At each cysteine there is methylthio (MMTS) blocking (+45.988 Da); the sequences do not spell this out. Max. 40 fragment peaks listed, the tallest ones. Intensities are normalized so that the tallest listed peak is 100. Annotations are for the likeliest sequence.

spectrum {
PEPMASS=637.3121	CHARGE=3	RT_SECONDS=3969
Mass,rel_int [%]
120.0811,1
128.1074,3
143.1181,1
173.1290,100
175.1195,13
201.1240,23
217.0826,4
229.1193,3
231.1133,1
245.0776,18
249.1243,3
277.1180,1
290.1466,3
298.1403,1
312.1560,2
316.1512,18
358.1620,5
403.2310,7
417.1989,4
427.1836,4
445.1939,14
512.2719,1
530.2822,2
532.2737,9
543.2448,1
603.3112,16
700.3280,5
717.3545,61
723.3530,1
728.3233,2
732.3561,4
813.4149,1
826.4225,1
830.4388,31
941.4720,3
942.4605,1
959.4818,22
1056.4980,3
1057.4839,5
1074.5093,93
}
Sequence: not identified
Measured neutral mass: 1908.914 Da

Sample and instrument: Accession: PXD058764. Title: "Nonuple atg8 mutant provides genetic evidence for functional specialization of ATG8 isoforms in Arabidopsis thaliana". The sample is from Arabidopsis thaliana. The study tests whether the nine ATG8 isoforms of Arabidopsis thaliana have specialised functions, using a nonuple atg8 mutant complemented with single isoforms. Proximity labelling proteomics (TurboID fused to ATG8A or ATG8H, with TurboID alone as control) in seedlings under nitrogen starvation or control medium identifies isoform-specific interactors. Experimental condition: strain: Col-0; material: seedlings, 7-day-old; extract: streptavidin pull-down of biotinylated proteins, on-bead trypsin digest. Digested with trypsin. Fragmentation by HCD; spectra measured on Orbitrap Exploris 480.